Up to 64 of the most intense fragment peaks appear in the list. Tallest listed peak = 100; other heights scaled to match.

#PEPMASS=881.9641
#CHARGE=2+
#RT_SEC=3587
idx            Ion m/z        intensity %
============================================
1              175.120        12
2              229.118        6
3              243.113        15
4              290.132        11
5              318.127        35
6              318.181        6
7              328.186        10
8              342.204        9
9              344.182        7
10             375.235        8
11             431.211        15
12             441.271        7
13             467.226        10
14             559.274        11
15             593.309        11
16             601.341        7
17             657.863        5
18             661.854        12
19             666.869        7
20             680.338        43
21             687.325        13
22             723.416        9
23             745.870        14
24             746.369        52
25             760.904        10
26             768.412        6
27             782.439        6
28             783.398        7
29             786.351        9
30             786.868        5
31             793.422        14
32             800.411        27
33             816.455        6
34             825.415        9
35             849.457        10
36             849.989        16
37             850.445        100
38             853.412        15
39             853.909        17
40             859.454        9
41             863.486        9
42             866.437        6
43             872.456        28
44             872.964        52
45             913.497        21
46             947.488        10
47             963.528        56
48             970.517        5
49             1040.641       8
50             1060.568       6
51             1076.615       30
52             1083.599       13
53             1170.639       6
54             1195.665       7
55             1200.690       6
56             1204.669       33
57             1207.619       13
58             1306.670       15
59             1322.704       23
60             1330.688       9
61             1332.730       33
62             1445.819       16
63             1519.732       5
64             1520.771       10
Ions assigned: 175.120: y1+, 375.235: y3+, 593.309: y5+, 680.338: y6+, 793.422: y7+, 850.445: y8+, 963.528: y9+, 1076.615: y10+, 1204.669: y11+, 1332.730: y12+, 666.869: y12++, 1445.819: y13+, 723.416: y13++, 816.455: y14++, 318.127: b2+, 431.211: b3+, 559.274: b4+, 687.325: b5+, 800.411: b6+, 913.497: b7+, 970.517: b8+, 1083.599: b9+, 1170.639: b10+, 657.863: y12-H2O++, 290.132: a2+, 872.964: p-H2O++
Candidates, best first:
1) MWIQQLLGLSSMSIR: 90%
PTMs: none; Chemical formula: C78H131N21O21S2; Intensity explained: 58%; Measured neutral mass: 1761.914 Da

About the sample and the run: Sample details: run type: standard. Precursors were fragmented using HCD. The sample consists of synthetic peptides.